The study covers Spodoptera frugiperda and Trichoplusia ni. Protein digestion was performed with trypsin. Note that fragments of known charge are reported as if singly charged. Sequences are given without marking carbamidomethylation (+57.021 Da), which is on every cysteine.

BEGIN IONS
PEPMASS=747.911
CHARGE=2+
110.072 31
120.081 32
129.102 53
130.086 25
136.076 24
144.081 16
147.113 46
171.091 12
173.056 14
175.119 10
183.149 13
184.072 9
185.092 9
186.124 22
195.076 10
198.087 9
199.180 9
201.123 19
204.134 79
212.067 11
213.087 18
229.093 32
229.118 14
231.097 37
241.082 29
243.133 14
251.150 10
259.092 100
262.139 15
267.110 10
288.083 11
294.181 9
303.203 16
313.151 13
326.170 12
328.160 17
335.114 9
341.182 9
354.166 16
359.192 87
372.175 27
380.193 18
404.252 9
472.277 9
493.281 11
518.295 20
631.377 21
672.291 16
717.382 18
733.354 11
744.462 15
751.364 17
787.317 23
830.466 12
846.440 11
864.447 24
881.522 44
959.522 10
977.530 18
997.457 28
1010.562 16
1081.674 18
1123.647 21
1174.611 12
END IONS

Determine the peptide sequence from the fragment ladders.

Precursor m/z 747.911 at 2+ works out to 1493.807 Da neutral mass.

y ions: C-terminus first, starting mass water plus a proton (19.018):
y1 147.113: +128.095 = K
y2 204.134: +57.021 = G
y3 303.203: +99.069 = V
y4 404.252: +101.049 = T
y5 518.295: +114.043 = N
y6 631.377: +113.082 = L/I
y7 744.462: +113.085 = L/I
y8 881.522: +137.060 = H
y9 1010.562: +129.040 = E
y10 1123.647: +113.085 = L/I
Gap from the last y ion to MH+: 371.17 = an open gap

Series: b; read from: N-terminus; start: a proton (1.007):
b2 259.092: +258.085 = possibly E + E
b3 372.175: +113.083 = L/I
b? 751.364: +379.189 = an open gap
b? 864.447: +113.083 = L/I
b? 977.530: +113.083 = L/I

Sequence with mass gaps: <258.085>LLEHLLNTVGK. Read L as L or I.

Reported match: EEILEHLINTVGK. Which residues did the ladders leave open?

258.085 Da is EE, whose residues add up to 258.085.
Its calculated mass is 1493.809 Da, and the precursor gives 1493.807.

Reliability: 0.99
Fragment matches:
y1 +K	147.113
y2 +G	204.134
y3 +V	303.203
y4 +T	404.252
y5 +N	518.295
y6 +I	631.377
y7 +L	744.462
y8 +H	881.522
y9 +E	1010.562
y10 +L	1123.647
b2 +EE	259.092
b3 +I	372.175
b6 +LEH	751.364
b7 +L	864.447
b8 +I	977.530
y1-H2O	129.102
y1-NH3	130.086
y2-H2O	186.124
b2-H2O	241.082
b3-H2O	354.166
b6-H2O	733.354
b7-H2O	846.440
b8-H2O	959.522
b10-H2O	1174.611
a2	231.097
TV internal	201.123
EI internal	243.133
HL internal	251.150
EH internal	267.110
LEH internal	380.193
ILEH internal	493.281
immonium H	110.072